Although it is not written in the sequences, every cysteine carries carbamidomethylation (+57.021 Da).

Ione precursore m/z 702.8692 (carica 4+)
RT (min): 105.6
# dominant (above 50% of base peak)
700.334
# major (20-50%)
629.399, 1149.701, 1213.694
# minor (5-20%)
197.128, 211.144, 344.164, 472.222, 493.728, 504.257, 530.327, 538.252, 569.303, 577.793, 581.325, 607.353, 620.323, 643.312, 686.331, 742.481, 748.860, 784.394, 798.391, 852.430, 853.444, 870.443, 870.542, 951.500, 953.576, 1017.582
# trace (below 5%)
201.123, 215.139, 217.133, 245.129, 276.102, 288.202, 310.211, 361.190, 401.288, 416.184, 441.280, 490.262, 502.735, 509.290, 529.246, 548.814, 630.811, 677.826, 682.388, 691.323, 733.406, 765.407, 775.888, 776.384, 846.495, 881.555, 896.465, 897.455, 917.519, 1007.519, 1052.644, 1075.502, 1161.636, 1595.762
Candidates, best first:
#1 RPESVIGMHFMNPVPVM(ox)QLVEIIR	0.65
#2 RPESVIGMHFMNPVPVM(ox)QLVELIR	0.25
Mass alone cannot separate the I and L versions.
Matched peaks for the first candidate:
ion	m/z
PV internal	197.128
M(ox)Q internal	276.102
y2	288.202
PVM(ox) internal	344.164
y3	401.288
PVM(ox)Q internal	472.222
b9(2+)	504.257
y8(2+)	509.290
y4	530.327
b5	569.303
b10(2+)	577.793
y10(2+)	607.353
y5	629.399
b11(2+)	643.312
b6	682.388
b12-H2O(2+)	691.323
b12(2+)	700.334
y6	742.481
b13(2+)	748.860
b14(2+)	798.391
y22(3+)	852.430
b8	870.443
y7	870.542
b16(2+)	896.465
y8-CH4SO	953.576
b9	1007.519
y8	1017.582
y9-CH4SO	1052.644
y10-CH4SO	1149.701
y10	1213.694
b14	1595.762

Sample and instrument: The biological material was derived from Myxococcus xanthus DK 1622. Sample details: strain: DK1622 derivative. The protein sample was treated with trypsin for digestion. MS instrument: Q Exactive.